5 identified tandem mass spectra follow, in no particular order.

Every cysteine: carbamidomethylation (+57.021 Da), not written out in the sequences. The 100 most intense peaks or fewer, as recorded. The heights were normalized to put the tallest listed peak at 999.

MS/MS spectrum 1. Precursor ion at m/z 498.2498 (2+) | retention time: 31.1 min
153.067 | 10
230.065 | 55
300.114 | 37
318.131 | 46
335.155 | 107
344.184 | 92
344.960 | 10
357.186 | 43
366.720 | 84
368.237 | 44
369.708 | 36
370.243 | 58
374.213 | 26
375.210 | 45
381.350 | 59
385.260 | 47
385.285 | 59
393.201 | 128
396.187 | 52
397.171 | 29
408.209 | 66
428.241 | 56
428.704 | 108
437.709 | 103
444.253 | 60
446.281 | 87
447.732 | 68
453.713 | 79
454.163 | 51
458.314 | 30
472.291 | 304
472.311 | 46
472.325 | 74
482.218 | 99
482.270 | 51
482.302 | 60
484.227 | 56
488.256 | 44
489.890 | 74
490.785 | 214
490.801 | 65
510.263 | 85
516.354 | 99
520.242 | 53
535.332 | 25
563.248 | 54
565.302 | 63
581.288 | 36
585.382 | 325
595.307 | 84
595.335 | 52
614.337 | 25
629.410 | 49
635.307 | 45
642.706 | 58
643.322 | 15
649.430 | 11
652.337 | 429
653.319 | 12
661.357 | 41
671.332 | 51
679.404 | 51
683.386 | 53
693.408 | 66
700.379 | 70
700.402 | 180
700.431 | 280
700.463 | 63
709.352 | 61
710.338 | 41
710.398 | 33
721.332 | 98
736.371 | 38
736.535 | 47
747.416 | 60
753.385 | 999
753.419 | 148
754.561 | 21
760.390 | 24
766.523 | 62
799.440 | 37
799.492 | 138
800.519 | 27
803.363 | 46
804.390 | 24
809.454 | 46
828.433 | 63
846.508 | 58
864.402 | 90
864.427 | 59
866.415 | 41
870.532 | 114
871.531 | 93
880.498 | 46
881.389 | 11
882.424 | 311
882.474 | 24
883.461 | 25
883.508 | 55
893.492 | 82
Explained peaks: 335.155 [y2 +CR], 482.218 [y3 +F], 595.307 [y4 +I], 652.337 [y5 +G], 753.385 [y6 +T], 882.424 [y7 +E], 344.184 [b3 +IET], 661.357 [b6 +GIF], 318.131 [y2-NH3], 635.307 [y5-NH3], 864.402 [y7-H2O], 803.363 [b7-H2O]
Putative IDs:
1. IETGIFCR (very strong, 99%)
Bond coverage: 6 of 7; Observed mass: 994.485 Da

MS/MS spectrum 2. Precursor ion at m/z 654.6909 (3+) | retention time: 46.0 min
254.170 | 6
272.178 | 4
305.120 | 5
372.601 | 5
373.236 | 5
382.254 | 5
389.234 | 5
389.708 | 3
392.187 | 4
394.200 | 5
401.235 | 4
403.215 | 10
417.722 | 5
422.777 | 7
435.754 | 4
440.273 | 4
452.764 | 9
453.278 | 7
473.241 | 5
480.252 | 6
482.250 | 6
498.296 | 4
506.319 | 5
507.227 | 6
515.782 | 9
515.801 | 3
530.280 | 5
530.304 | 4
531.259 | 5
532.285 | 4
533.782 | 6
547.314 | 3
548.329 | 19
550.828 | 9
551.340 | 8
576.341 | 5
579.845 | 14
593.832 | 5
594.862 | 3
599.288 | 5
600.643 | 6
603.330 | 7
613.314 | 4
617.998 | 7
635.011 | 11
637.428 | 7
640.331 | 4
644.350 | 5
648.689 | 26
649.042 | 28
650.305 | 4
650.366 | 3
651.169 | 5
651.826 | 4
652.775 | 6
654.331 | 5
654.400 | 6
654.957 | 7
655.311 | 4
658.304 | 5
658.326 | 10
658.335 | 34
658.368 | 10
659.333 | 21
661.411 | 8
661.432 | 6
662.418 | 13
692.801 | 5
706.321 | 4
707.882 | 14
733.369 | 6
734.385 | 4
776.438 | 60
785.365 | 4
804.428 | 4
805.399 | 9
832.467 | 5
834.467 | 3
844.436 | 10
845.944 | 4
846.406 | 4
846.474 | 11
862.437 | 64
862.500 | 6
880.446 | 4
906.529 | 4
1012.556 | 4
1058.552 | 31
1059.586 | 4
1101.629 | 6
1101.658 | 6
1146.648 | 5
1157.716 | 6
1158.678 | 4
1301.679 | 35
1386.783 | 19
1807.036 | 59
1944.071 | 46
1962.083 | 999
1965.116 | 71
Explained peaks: 272.178 [y2 +PR], 548.329 [y4 +YL], 661.411 [y5 +I], 776.438 [y6 +D], 452.764 [y7^2 +K], 550.828 [y9^2 +PV], 401.235 [b3 +RPF], 530.280 [b4 +E], 658.335 [b5 +Q], 805.399 [b6 +F], 862.437 [b7 +G], 480.252 [b8^2 +P], 1058.552 [b9 +V], 593.832 [b10^2 +K], 1301.679 [b11 +D], 707.882 [b12^2 +I], 845.944 [b14^2 +YL], 640.331 [b5-H2O], 394.200 [b6-H2O^2], 373.236 [a3], 648.689 [parent-H2O^3], 1962.083 [parent], 659.333 [b5 isotope]
Putative IDs:
1. RPFEQFGPVKDIYLPR (strong, 90%)
Bond coverage: 11 of 15; Observed mass: 1961.051 Da

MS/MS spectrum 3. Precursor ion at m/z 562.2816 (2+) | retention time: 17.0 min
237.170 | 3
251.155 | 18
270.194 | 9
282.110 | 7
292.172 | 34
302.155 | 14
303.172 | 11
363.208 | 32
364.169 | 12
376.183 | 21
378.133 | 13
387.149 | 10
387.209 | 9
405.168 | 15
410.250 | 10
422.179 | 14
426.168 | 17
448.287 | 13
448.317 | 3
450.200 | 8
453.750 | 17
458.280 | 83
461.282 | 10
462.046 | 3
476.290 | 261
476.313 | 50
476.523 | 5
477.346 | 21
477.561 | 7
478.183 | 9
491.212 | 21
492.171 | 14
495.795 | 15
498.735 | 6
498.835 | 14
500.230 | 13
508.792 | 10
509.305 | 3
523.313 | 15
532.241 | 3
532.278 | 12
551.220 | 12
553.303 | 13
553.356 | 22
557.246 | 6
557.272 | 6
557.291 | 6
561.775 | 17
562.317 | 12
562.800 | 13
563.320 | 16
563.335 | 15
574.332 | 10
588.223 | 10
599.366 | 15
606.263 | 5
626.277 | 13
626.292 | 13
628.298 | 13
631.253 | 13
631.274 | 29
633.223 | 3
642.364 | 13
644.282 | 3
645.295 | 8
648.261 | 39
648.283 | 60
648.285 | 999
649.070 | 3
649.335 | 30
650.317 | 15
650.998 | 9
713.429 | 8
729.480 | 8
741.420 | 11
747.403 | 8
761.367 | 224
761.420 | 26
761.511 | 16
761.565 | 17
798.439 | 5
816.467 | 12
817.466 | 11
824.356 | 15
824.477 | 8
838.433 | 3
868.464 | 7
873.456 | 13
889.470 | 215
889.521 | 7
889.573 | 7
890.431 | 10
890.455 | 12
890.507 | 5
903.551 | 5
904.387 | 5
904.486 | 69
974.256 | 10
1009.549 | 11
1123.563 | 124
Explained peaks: 422.179 [y3 +CSR], 551.220 [y4 +E], 648.283 [y5 +P], 761.367 [y6 +I], 889.470 [y7 +K], 363.208 [b3 +AYK], 476.290 [b4 +I], 631.253 [y5-NH3], 458.280 [b4-H2O], 1123.563 [parent]
Putative IDs:
1. AYKIPECSR (very strong, 99%)
Bond coverage: 5 of 8; Observed mass: 1122.549 Da

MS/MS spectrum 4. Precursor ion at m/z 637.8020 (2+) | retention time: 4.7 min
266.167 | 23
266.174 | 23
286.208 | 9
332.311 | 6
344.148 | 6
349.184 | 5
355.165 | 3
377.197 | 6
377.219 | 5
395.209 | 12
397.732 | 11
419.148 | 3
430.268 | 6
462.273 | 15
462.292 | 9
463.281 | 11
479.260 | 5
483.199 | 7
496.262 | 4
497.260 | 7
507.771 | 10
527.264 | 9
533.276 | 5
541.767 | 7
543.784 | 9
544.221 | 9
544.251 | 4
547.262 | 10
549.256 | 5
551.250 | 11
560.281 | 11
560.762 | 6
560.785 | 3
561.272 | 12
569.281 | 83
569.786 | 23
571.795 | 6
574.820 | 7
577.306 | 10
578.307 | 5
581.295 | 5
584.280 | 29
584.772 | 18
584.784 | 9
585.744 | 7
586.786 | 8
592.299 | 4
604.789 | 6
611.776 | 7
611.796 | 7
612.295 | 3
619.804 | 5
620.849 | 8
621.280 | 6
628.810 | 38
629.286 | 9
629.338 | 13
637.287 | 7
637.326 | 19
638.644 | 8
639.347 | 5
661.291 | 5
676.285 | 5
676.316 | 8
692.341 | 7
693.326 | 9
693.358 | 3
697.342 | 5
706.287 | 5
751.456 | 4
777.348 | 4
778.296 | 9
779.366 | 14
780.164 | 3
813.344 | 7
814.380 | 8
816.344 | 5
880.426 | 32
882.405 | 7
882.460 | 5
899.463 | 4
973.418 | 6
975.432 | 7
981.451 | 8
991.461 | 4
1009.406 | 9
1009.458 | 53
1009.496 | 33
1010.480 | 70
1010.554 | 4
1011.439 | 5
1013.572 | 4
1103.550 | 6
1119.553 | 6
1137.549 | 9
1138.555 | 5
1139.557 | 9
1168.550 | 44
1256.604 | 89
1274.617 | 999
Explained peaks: 349.184 [y3 +SSR], 462.273 [y4 +I], 577.306 [y5 +D], 779.366 [y7 +SD], 1009.458 [y9 +ET], 1137.549 [y10 +K], 569.281 [y10^2], 266.167 [b2 +HK], 395.209 [b3 +E], 496.262 [b4 +T], 813.344 [b7 +SDD], 560.281 [y5-NH3], 1119.553 [y10-H2O], 560.762 [y10-NH3^2], 377.197 [b3-H2O], 628.810 [parent-H2O^2], 1274.617 [parent], 569.786 [y10^2 isotope], 578.307 [y5 isotope], 1138.555 [y10 isotope]
Putative IDs:
1. HKETSDDISSR (strong, 90%)
Bond coverage: 7 of 10; Observed mass: 1273.589 Da

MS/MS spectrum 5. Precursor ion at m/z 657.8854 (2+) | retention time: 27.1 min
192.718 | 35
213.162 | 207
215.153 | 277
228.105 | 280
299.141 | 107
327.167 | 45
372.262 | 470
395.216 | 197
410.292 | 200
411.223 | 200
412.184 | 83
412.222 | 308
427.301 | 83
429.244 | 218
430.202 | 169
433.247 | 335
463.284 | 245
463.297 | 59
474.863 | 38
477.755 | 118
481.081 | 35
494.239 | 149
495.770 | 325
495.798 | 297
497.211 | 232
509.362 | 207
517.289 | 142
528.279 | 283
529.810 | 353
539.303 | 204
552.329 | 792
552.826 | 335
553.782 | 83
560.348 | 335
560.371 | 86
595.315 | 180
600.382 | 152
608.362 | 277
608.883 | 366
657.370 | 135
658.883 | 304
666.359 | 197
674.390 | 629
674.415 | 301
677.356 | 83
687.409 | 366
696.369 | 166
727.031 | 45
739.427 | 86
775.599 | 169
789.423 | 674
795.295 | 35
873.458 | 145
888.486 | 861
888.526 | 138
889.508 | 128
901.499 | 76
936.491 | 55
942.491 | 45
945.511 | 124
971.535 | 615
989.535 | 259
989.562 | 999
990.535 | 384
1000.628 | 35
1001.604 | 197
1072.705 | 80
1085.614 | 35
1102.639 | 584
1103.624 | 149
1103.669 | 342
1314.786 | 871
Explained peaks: 463.284 [y4], 560.348 [y5 +P], 674.390 [y6 +N], 789.423 [y7 +D], 395.216 [y7^2], 888.486 [y8 +V], 989.535 [y9 +T], 1102.639 [y10 +L], 608.362 [y11^2 +L], 213.162 [b2 +VL], 427.301 [b4 +LT], 971.535 [y9-H2O], 1085.614 [y10-NH3], 1314.786 [parent]
Putative IDs:
1. VLLTVDNPTSKK (very strong, 99%)
Bond coverage: 8 of 11; Observed mass: 1313.756 Da

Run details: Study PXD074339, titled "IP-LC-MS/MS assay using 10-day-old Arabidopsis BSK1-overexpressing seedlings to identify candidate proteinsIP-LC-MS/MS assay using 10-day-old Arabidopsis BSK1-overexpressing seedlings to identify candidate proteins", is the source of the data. The specimen is from Arabidopsis thaliana. Seedling proteins extracted in sucrose/Tris buffer, anti-GFP magnetic bead immunoprecipitation, DTT reduction, iodoacetamide alkylation, trypsin digestion; Easy-nLC 1200 coupled to timsTOF Pro LC-MS/MS. Sample details: material: seedlings; time: 10 days; extract: anti-GFP immunoprecipitation. Protein cleavage by trypsin. Fragment spectra were generated by CID and measured on timsTOF Pro.